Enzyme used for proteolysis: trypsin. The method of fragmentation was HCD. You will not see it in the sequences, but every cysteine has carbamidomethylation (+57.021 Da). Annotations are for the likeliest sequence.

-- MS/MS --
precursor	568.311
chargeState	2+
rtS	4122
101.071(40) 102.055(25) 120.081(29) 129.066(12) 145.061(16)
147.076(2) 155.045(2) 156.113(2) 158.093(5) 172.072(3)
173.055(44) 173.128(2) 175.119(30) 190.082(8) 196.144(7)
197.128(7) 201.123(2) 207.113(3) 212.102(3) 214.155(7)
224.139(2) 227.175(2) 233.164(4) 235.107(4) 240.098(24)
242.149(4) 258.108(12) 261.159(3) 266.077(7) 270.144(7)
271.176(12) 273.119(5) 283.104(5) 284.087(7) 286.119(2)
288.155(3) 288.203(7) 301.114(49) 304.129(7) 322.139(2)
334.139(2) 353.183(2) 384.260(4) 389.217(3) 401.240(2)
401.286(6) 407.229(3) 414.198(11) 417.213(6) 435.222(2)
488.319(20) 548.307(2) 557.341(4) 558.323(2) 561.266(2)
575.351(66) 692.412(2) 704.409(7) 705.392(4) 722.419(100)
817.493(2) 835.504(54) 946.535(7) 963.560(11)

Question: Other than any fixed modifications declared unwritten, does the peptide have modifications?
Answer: Yes. What should be reported: carbamylation on the N-terminus.

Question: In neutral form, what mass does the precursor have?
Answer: 1134.607 Da, obtained as 2 × (m/z − 1.00728).

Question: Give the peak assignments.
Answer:
- imm(Q), 101.071
- imm(E), 102.055
- imm(F), 120.081
- a1+, 145.061
- y1-NH3+, 158.093
- b1+, 173.055
- int. SL-CO, 173.128
- y1+, 175.119
- int. SL, 201.123
- int. FS-CO, 207.113
- int. QL-CO, 214.155
- int. LL, 227.175
- int. LF-CO, 233.164
- int. FS, 235.107
- int. QL, 242.149
- int. LF, 261.159
- int. SSL-H2O, 270.144
- y2-NH3+, 271.176
- a2+, 273.119
- b2-H2O+, 283.104
- b2-NH3+, 284.087
- int. SSL, 288.155
- y2+, 288.203
- b2+, 301.114
- int. FSS-H2O, 304.129
- int. FSS, 322.139
- y3-NH3+, 384.260
- int. QLF, 389.217
- int. SSLL, 401.240
- y3+, 401.286
- b3+, 414.198
- int. LFSS, 435.222
- y4+, 488.319
- y5-H2O+, 557.341
- y5-NH3+, 558.323
- b4+, 561.266
- y5+, 575.351
- y6-H2O+, 704.409
- y6-NH3+, 705.392
- y6+, 722.419
- y7-H2O+, 817.493
- y7+, 835.504
- y8-NH3+, 946.535
- y8+, 963.560

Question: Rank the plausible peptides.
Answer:
- [Carbamyl]-EQLFSSLLR [0.99]

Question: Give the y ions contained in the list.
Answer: y1, y2, y3, y4, y5, y6, y7 and y8.

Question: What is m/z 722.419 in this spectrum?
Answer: The peak at m/z 722.419 is the ion y6+, which here means the last 6 residues (FSSLLR), charge 1+.

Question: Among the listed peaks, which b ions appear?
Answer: b1, b2, b3 and b4.

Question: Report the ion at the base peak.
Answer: The annotation at m/z 722.419 is y6+, which stands for the last 6 residues (FSSLLR), charge 1+.